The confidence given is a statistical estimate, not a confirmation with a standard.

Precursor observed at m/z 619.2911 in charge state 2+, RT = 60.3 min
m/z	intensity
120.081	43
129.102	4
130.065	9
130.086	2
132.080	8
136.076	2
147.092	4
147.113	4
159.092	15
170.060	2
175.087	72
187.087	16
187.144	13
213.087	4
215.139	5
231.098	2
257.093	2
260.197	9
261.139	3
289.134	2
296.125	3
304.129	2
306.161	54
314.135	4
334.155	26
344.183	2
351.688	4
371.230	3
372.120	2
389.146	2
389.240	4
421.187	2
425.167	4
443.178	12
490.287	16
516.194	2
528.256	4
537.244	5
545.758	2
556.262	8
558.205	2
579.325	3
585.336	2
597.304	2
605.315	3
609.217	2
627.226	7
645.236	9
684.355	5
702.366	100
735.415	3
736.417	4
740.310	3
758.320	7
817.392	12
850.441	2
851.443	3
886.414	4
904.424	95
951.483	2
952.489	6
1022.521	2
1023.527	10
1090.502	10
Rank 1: FWSDPDTELK, 99%
Modifications: none
Calculated mass: 1236.5663 Da
Error: +1.1 ppm
Share of listed intensity explained: 67%
Bonds covered: 9 of 9
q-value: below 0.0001
Observed mass: 1236.568 Da
Order not shown by the fragments: none
Fragment ions: Imm-F 120.081, y1-H2O 129.102, y1-NH3 130.086, y1 147.113, Imm-W 159.092, internal DP 213.087, internal TE 231.098, y2 260.197, internal PDT-H2O 296.125, a2 306.161, internal PDT 314.135, b2 334.155, internal TEL 344.183, y6++ 351.688, y3-H2O 371.230, internal WSD 389.146, y3 389.240, b3 421.187, internal PDTE 443.178, y4 490.287, y9-NH3++ 537.244, y9++ 545.758, internal PDTEL 556.262, y5 605.315, y6-H2O 684.355, y6 702.366, y7 817.392, y8-H2O 886.414, y8 904.424, y9 1090.502

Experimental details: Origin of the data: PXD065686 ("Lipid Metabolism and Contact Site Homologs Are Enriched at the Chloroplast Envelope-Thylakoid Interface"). The sample material stems from Lathyrus oleraceus. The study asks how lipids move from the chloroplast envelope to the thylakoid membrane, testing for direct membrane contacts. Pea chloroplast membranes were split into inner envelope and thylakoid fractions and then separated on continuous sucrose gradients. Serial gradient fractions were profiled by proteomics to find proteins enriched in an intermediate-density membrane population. Sample details: material: chloroplast membrane fraction; extract: sucrose gradient membrane fraction, in-gel tryptic digest. Proteins were cut into peptides with trypsin. Instrument | Orbitrap Eclipse.